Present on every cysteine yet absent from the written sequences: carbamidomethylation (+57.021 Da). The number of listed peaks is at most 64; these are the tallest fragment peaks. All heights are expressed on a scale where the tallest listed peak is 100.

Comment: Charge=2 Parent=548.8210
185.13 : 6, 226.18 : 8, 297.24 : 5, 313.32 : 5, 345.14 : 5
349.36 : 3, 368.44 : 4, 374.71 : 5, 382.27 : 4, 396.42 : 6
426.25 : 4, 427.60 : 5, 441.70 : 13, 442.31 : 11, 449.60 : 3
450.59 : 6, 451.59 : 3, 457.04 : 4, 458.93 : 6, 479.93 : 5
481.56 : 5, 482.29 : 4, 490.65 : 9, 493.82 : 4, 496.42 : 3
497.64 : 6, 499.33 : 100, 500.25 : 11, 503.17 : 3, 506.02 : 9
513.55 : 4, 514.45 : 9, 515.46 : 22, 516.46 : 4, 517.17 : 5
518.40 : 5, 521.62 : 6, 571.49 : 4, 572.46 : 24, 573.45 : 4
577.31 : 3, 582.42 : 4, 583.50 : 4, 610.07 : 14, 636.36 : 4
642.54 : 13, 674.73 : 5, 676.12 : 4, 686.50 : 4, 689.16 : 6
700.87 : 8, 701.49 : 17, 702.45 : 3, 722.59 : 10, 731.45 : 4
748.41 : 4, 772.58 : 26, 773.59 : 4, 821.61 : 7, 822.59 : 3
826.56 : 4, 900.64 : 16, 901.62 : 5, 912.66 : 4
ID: VPQAEGPPK(+8.01)R(+10.01)
Confidence: 99%
Molecular formula: C35[13C]12H79N9[15N]6O14 | Calculated monoisotopic mass: 1095.6156 Da | Species: Mus musculus | Order not fixed by the main ion series: P7-K9
Peak assignments:
mz,ion
515.46,y4
572.46,y5
701.49,y6
772.58,y7
900.64,y8
499.33,y9^2
396.42,b4
582.42,b6
912.66,b9
297.24,a3
516.46,y4+i
573.45,y5+i
702.45,y6+i
773.59,y7+i
901.62,y8+i

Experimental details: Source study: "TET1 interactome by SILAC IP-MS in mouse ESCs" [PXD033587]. The sample was prepared from Mus musculus. Conditions of this sample: material: embryonic stem cells; silac mix: empty vector IP (light) vs Tet1 FLAG IP (heavy). Proteins were digested with trypsin. Instrument and fragmentation method: LTQ Orbitrap Velos, CID. Fragments were measured at unit resolution, so match them within 0.5 m/z.